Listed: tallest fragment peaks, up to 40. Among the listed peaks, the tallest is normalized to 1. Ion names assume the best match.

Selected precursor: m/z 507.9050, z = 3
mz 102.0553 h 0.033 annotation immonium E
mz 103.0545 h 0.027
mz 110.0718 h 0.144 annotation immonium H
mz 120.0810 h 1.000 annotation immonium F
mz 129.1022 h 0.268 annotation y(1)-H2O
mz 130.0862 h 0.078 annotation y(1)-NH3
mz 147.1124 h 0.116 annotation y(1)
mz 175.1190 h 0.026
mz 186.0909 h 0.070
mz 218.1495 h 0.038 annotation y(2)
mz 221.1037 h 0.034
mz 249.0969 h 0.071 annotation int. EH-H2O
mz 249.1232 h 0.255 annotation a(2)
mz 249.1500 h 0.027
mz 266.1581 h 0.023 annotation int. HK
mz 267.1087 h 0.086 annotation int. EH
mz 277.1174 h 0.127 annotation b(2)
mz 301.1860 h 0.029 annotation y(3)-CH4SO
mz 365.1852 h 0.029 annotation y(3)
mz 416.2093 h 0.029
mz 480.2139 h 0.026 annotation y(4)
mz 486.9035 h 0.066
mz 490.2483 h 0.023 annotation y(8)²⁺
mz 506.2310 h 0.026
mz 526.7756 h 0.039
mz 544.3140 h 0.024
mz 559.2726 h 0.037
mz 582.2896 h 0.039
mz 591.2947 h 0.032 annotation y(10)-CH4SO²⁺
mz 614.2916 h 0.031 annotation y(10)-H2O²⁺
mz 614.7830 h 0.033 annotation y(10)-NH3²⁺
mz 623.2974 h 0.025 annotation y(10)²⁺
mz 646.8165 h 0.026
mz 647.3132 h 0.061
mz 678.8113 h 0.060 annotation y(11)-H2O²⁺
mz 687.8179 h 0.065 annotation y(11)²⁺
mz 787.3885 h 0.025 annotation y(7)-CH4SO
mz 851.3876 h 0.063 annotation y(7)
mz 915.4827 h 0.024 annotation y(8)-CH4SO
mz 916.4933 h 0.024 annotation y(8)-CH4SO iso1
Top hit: FEEHKNEKDM(+15.99)AK (0.99)
Modifications: oxidation on M10; Monoisotopic mass: 1520.6929 Da; Mass error: +0.1 ppm; Backbone bonds with an ion: 8 of 11; Neutral mass: 1520.693 Da

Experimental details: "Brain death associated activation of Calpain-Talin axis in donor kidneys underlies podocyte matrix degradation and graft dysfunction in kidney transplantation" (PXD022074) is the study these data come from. Sample organism: Homo sapiens. Sample details: run type: fraction series; material: kidney cortex biopsy, pooled; fraction: gel slice 20. Protease used: trypsin. Which instrument? Q Exactive HF.